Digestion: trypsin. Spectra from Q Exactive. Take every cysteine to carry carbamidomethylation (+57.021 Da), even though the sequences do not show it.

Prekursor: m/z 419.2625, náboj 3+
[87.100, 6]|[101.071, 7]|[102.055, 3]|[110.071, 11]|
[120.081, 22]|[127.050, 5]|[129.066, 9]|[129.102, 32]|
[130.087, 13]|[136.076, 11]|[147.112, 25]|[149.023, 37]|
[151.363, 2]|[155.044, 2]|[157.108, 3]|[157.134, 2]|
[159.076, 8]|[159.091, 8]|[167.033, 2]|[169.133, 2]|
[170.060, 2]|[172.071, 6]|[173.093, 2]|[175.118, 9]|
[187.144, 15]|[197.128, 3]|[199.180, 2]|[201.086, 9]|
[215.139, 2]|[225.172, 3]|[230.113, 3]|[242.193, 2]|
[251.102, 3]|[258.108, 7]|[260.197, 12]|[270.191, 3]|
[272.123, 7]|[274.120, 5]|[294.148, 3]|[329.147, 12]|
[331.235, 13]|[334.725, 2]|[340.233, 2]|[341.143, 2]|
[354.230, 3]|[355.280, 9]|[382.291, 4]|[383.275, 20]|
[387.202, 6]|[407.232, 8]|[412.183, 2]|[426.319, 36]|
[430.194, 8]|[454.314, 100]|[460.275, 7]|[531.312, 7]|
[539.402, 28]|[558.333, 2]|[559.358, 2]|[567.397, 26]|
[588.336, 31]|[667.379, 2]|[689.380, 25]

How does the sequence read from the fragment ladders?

The precursor m/z of 419.2625 at charge 3+ translates to a neutral mass of 1254.766 Da.

y ions: C-terminus first, starting mass water plus a proton (19.018):
y1 147.112: +128.094 = K
y2 260.197: +113.085 = L/I
y3 331.235: +71.038 = A
y4 460.275: +129.040 = E
y5 531.312: +71.037 = A
y6 588.336: +57.024 = G
y7 689.380: +101.044 = T
Going from the last y ion to the whole peptide (MH+): 566.39 = a gap, not read here

b ions in order from the N-terminus, measured from a proton (1.007):
b2 270.191: +269.184 = possibly L/I + R
b3 383.275: +113.084 = L/I
b4 454.314: +71.039 = A
b5 567.397: +113.083 = L/I

Partial sequence: (269.184 Da)LALTGAEALK. Any L could be I.

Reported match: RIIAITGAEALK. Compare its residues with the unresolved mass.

Gap 269.184 -> RI (269.185)
The peptide's calculated mass is 1254.766 Da.

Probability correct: 99%
Interpreted peaks: int GA-CO (101.071); immonium E (102.055); int GA (129.066); y1-H2O (129.102); y1-NH3 (130.087); y1 (147.112); int TG (159.076); int AE-CO (173.093); int IT-CO (187.144); int IT-H2O (197.128); int AE (201.086); int IT (215.139); int TGA (230.113); int GAE (258.108); y2 (260.197); b2 (270.191); int AEA (272.123); int GAEA (329.147); y3 (331.235); b6++ (334.725); b7-H2O++ (354.230); a3 (355.280); b3 (383.275); a4 (426.319); b4 (454.314); y4 (460.275); y5 (531.312); a5 (539.402); b5 (567.397); y6 (588.336); y7 (689.380)